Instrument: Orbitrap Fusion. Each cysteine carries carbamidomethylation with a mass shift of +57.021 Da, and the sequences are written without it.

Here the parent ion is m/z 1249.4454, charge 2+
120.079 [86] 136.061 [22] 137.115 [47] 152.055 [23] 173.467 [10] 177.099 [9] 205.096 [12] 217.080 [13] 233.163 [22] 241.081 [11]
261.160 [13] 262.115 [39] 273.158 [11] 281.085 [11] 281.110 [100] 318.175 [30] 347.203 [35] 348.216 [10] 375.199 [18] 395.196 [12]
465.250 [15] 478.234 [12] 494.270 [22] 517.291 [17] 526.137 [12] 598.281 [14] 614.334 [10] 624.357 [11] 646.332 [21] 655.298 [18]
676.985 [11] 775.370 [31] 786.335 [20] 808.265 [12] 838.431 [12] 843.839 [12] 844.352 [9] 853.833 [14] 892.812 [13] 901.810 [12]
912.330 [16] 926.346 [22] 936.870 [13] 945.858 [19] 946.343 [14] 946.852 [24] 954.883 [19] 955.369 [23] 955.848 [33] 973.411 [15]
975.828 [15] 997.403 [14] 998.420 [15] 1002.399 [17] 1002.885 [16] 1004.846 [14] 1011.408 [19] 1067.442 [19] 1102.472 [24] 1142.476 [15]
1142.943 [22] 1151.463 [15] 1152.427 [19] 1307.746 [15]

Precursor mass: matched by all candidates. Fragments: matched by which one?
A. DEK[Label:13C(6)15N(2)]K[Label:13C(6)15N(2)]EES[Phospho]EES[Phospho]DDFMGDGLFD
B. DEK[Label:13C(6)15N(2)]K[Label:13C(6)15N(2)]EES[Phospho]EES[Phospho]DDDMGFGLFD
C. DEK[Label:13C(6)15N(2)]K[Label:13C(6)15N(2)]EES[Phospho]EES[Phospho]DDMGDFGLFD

DEK[Label:13C(6)15N(2)]K[Label:13C(6)15N(2)]EES[Phospho]EES[Phospho]DDDMGFGLFD, choice B. Series b and y, matched ions: 4 for A, 7 for B and 5 for C.

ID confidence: 0.99
Annotation:
120.079 Imm-F
217.080 a2
262.115 int(GFG)
281.110 y2
318.175 int(FGL)
375.199 int(GFGL)
395.196 int(K[Label:13C(6)15N(2)]EE)
465.250 int(FGLF)
517.291 b4
598.281 y5
646.332 b5
655.298 y6
775.370 b6
786.335 y7
901.810 b15-H3PO4²⁺
973.411 b8-H3PO4
1102.472 b9-H3PO4
1142.943 y19-H3PO4²⁺